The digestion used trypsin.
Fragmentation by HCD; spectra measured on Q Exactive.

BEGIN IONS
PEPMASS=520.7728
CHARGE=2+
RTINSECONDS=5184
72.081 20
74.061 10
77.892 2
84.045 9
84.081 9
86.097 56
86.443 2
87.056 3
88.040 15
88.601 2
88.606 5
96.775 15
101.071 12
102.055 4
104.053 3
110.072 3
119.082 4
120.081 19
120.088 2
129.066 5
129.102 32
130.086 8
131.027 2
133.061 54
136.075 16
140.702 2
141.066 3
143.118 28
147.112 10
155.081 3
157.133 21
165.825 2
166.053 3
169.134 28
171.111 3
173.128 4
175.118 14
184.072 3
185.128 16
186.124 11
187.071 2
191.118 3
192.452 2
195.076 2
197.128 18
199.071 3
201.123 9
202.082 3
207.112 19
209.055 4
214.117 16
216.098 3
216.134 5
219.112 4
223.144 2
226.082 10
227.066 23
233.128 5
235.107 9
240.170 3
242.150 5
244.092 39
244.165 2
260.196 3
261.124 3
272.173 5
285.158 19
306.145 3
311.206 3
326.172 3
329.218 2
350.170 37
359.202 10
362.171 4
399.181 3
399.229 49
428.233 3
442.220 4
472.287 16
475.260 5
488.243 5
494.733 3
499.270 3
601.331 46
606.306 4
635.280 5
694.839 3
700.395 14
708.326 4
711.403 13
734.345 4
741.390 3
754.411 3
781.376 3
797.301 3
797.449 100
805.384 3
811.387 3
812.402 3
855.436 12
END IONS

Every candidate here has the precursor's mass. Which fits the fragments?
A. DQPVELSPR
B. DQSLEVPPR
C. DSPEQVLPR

A fits best. Matches among the b and y ions: 9 for A, 5 for B and 2 for C.

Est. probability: 99%
Annotation:
  175.118 y1
  272.173 y2
  359.202 y3
  472.287 y4
  601.331 y5
  700.395 y6
  797.449 y7
  399.229 y7^2
  244.092 b2
  226.082 b2-H2O
  227.066 b2-NH3
  88.040 a1
  216.098 a2
  326.172 internal-PVE
  72.081 Imm-V
  84.045 Imm-E-H2O
  86.097 Imm-L/I
  101.071 Imm-Q
  102.055 Imm-E